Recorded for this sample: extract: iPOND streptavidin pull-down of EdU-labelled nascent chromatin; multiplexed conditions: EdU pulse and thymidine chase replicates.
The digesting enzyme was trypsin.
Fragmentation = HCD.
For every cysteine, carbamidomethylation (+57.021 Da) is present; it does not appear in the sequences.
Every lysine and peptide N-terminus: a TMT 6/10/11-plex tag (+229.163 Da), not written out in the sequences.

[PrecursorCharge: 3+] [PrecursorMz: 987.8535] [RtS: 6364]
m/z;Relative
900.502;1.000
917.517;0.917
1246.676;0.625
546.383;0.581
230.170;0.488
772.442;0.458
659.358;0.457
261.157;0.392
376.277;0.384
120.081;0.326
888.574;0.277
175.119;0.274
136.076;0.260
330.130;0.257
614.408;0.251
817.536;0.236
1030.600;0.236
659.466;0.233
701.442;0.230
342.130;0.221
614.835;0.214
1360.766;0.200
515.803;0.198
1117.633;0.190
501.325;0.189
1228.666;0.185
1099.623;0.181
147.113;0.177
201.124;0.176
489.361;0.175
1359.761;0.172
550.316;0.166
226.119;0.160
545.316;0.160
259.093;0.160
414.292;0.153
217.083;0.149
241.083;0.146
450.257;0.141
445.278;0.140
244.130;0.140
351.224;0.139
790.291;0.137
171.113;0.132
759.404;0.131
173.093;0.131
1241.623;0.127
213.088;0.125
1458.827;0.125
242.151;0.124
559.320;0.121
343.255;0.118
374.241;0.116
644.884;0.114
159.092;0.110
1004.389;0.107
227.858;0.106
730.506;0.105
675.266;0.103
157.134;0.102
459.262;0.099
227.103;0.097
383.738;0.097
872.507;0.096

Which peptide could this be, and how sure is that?
1. DSINIQPDEFADDVDAVASALGLK (almost certain)

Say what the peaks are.
y1 = 376.277 | y2 = 489.361 | y3 = 546.383 | y4 = 659.466 | y5 = 730.506 | y6 = 817.536 | y7 = 888.574 | b3 = 545.316 | b4 = 659.358 | b5 = 772.442 | b6 = 900.502 | b9 = 1241.623 | a6 = 872.507 | int. AVA = 242.151 | int. DDV = 330.130 | int. PDE = 342.130 | int. PDEFAD = 675.266 | imm(F) = 120.081 | cleaved tag = 230.170

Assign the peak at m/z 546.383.
The peak at m/z 546.383 belongs to y3, i.e. the last 3 residues (GLK), charge 1+.

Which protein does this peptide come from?
Nuclear protein localization protein 4 homolog (Npl4, Q9VBP9), residues 317 to 340.

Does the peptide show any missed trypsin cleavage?
Missed cleavages: none.